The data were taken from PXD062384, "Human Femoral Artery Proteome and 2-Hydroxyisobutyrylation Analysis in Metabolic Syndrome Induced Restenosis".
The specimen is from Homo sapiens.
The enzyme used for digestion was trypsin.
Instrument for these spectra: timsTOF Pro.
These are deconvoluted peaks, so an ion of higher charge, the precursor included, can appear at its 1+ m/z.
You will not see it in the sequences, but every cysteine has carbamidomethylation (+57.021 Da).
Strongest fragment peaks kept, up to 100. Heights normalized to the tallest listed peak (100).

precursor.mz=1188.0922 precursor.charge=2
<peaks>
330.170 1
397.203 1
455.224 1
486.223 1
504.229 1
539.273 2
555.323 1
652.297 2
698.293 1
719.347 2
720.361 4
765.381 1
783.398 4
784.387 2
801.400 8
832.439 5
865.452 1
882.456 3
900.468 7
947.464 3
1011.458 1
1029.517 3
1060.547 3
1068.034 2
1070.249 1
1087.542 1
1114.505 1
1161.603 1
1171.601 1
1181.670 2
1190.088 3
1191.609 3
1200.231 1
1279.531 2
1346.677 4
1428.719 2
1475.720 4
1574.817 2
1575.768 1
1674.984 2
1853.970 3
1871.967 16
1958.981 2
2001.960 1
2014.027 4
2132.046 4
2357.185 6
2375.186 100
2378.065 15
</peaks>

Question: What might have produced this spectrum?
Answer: IESSSPTVVEGQTLDLN[+0.9840]CVVAR
Probability correct: 90%

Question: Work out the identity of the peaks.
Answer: 330.17 [b3+] | 486.22 [b5-H2O+] | 504.23 [b5+] | 719.35 [y6+] | 783.40 [b8-H2O+] | 801.40 [b8+] | 832.44 [y7+] | 882.46 [b9-H2O+] | 900.47 [b9+] | 947.46 [y8+] | 1029.52 [b10+] | 1060.55 [y9+] | 1161.60 [y10+] | 1346.68 [y12+] | 1428.72 [b14+] | 1475.72 [y13+] | 1853.97 [y17-H2O+] | 1871.97 [y17+] | 1958.98 [y18+] | 2375.19 [parent+]

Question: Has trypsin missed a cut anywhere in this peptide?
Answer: There are none.

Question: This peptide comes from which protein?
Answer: Basement membrane-specific heparan sulfate proteoglycan core protein (HSPG2, P98160), residues 2634 to 2655.

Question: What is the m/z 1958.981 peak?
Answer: Identity of m/z 1958.981: y18+ - the last 18 residues (SPTVVEGQTLDLNCVVAR), charge 1+.

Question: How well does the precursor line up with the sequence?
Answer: Calculated m/z: 1188.0916; error: +0.5 ppm.